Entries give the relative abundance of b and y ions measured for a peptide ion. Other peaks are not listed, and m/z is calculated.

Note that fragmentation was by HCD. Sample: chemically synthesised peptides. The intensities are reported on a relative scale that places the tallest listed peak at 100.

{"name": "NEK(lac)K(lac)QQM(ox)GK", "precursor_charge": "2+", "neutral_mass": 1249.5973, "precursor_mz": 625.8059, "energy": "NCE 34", "peak_list": {"147.113": [11, "y1"], "204.134": [48, "y2"], "244.093": [28, "b2"], "351.170": [55, "y3"], "444.209": [87, "b3"], "479.228": [32, "y4"], "504.263": [36, "y7++"], "607.287": [70, "y5"], "644.325": [30, "b4"], "807.403": [100, "y6"], "1007.519": [58, "y7"]}}

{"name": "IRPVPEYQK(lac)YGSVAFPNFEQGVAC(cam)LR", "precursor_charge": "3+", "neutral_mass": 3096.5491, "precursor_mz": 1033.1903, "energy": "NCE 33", "peak_list": {"175.119": [100, "y1"], "270.192": [38, "b2"], "288.203": [28, "y2"], "466.314": [87, "b4"], "592.327": [60, "b9++"], "673.859": [18, "b10++"], "675.361": [13, "y6"], "692.409": [39, "b6"], "702.370": [15, "b11++"], "745.886": [20, "b12++"], "855.472": [27, "b7"], "983.531": [82, "b8"], "1183.647": [83, "b9"], "1346.710": [25, "b10"], "1403.732": [19, "b11"], "1490.764": [12, "b12"], "1660.869": [30, "b14"], "1807.938": [28, "b15"]}}

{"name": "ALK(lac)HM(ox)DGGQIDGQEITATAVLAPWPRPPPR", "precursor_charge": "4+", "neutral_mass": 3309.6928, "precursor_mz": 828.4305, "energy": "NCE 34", "peak_list": {"175.119": [16, "y1"], "185.128": [5, "b2"], "385.245": [69, "b3"], "421.197": [9, "b7++"], "449.708": [2, "b8++"], "466.277": [12, "y4"], "501.785": [9, "y8++"], "513.737": [11, "b9++"], "522.303": [3, "b4"], "537.304": [11, "y9++"], "570.279": [4, "b10++"], "593.846": [10, "y10++"], "627.793": [3, "b11++"], "643.380": [20, "y11++"], "669.339": [4, "b5"], "678.899": [18, "y12++"], "719.431": [2, "y6"], "720.333": [3, "b13++"], "729.422": [43, "y13++"], "764.941": [41, "y14++"], "784.366": [2, "b6"], "784.854": [11, "b14++"], "815.465": [100, "y15++"], "841.387": [4, "b7"], "841.396": [4, "b15++"], "872.007": [38, "y16++"], "898.409": [6, "b8"], "936.528": [28, "y17++"], "1000.557": [4, "y18++"], "1002.563": [7, "y8"], "1026.467": [28, "b9"], "1029.068": [14, "y19++"], "1073.600": [3, "y9"], "1086.582": [16, "y20++"], "1139.551": [16, "b10"], "1143.124": [4, "y21++"], "1186.684": [3, "y10"], "1254.578": [9, "b11"], "1311.600": [4, "b12"], "1439.658": [3, "b13"], "1568.701": [3, "b14"]}}

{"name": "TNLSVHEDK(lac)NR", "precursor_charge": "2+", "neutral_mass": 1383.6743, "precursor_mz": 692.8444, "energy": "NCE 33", "peak_list": {"175.119": [8, "y1"], "216.098": [70, "b2"], "289.162": [3, "y2"], "329.182": [17, "b3"], "416.214": [9, "b4"], "435.707": [42, "y6++"], "485.241": [9, "y7++"], "489.278": [25, "y3"], "515.282": [2, "b5"], "528.757": [18, "y8++"], "585.299": [21, "y9++"], "604.305": [21, "y4"], "642.321": [8, "y10++"], "652.341": [4, "b6"], "733.348": [46, "y5"], "781.384": [3, "b7"], "870.406": [100, "y6"], "896.411": [4, "b8"], "969.475": [33, "y7"], "1056.507": [61, "y8"], "1096.527": [1, "b9"], "1169.591": [17, "y9"], "1210.570": [2, "b10"], "1283.634": [1, "y10"]}}

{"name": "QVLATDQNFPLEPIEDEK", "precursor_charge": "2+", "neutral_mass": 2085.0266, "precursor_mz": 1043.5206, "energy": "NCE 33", "peak_list": {"147.113": [7, "y1"], "228.134": [25, "b2"], "276.155": [12, "y2"], "341.218": [16, "b3"], "391.182": [13, "y3"], "412.255": [5, "b4"], "513.303": [3, "b5"], "520.225": [17, "y4"], "628.330": [3, "b6"], "633.309": [4, "y5"], "730.362": [100, "y6"], "859.404": [13, "y7"], "972.488": [5, "y8"], "1017.500": [4, "b9"], "1069.541": [71, "y9"], "1216.610": [14, "y10"], "1330.652": [8, "y11"], "1573.738": [6, "y13"], "1674.786": [5, "y14"], "1745.823": [5, "y15"]}}

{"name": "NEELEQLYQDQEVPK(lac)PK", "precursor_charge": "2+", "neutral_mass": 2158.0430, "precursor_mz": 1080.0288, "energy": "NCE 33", "peak_list": {"147.113": [12, "y1"], "244.093": [55, "b2"], "244.166": [38, "y2"], "373.135": [73, "b3"], "444.282": [8, "y3"], "486.219": [13, "b4"], "541.334": [100, "y4"], "615.262": [12, "b5"], "640.403": [15, "y5"], "743.321": [8, "b6"], "769.445": [9, "y6"], "897.504": [10, "y7"], "1140.589": [20, "y9"], "1303.653": [33, "y10"], "1416.737": [11, "y11"], "1544.796": [11, "y12"], "1673.838": [8, "y13"]}}

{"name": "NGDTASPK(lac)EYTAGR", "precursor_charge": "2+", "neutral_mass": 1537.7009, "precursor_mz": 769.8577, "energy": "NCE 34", "peak_list": {"175.119": [4, "y1"], "232.140": [5, "y2"], "303.178": [6, "y3"], "388.146": [1, "b4"], "404.225": [9, "y4"], "448.727": [1, "y7++"], "497.254": [19, "y8++"], "540.770": [3, "y9++"], "567.289": [16, "y5"], "696.331": [13, "y6"], "896.447": [8, "y7"], "993.500": [100, "y8"], "1080.532": [65, "y9"], "1151.569": [24, "y10"], "1252.617": [4, "y11"], "1424.665": [1, "y13"]}}

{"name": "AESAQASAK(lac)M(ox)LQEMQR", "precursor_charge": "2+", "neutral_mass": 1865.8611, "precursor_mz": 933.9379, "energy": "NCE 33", "peak_list": {"175.119": [50, "y1"], "201.087": [67, "b2"], "288.119": [49, "b3"], "303.178": [40, "y2"], "359.156": [27, "b4"], "434.218": [59, "y3"], "487.215": [24, "b5"], "558.252": [14, "b6"], "563.261": [80, "y4"], "576.281": [5, "y8++"], "645.284": [9, "b7"], "691.319": [65, "y5"], "804.403": [60, "y6"], "898.419": [7, "y15++"], "916.437": [23, "b9"], "951.439": [58, "y7"], "1151.555": [50, "y8"], "1222.592": [60, "y9"], "1309.624": [100, "y10"], "1380.661": [75, "y11"], "1508.720": [18, "y12"]}}

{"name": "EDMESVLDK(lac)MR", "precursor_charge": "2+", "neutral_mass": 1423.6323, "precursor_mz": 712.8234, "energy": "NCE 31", "peak_list": {"175.119": [28, "y1"], "245.077": [66, "b2"], "306.159": [15, "y2"], "367.697": [1, "y5++"], "376.117": [26, "b3"], "417.231": [3, "y6++"], "460.747": [1, "y7++"], "505.160": [4, "b4"], "506.276": [36, "y3"], "592.192": [3, "b5"], "621.302": [53, "y4"], "691.260": [2, "b6"], "734.387": [100, "y5"], "804.344": [1, "b7"], "833.455": [44, "y6"], "919.371": [1, "b8"], "920.487": [92, "y7"], "1049.530": [38, "y8"], "1180.570": [9, "y9"], "1250.528": [1, "b10"], "1295.597": [2, "y10"]}}